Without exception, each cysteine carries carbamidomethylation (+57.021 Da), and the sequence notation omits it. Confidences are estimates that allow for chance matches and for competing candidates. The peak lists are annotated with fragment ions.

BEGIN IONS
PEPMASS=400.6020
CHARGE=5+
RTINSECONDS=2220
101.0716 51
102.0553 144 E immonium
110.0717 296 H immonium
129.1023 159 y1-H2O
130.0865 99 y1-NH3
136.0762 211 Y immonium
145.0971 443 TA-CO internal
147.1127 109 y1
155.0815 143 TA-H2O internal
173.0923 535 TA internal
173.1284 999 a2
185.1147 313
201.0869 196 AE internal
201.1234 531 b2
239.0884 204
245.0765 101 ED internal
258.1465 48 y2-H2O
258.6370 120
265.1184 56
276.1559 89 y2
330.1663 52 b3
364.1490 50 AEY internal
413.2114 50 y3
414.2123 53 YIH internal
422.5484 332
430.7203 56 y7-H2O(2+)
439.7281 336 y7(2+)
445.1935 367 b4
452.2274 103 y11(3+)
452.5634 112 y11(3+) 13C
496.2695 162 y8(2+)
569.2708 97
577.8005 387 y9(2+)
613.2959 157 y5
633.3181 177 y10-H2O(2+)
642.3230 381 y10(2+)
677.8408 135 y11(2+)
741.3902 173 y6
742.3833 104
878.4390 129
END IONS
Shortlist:
1. SLEDVTAEYIHKAEHEK 99%
PTMs: none; Calculated monoisotopic mass: 1997.9694 Da; Precursor error: +2.1 ppm; Explained intensity: 83%; Source protein: Ankycorbin (RAI14, Q9P0K7); Position in protein: 667-683; Residues the ladder does not order: S1-L2, V5-T6, A13-E14

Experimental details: Species: Homo sapiens. Recorded for this sample: strain: HUVEC; material: endothelial cell lysate immunoprecipitate; genotype: p130Cas 15F mutant overexpression; treatment: VEGF; time: 30 min; extract: p130Cas IP; method: nanoLC-MS/MS Q Exactive, label-free DDA. Cleavage enzyme: trypsin. MS/MS fragmentation: HCD.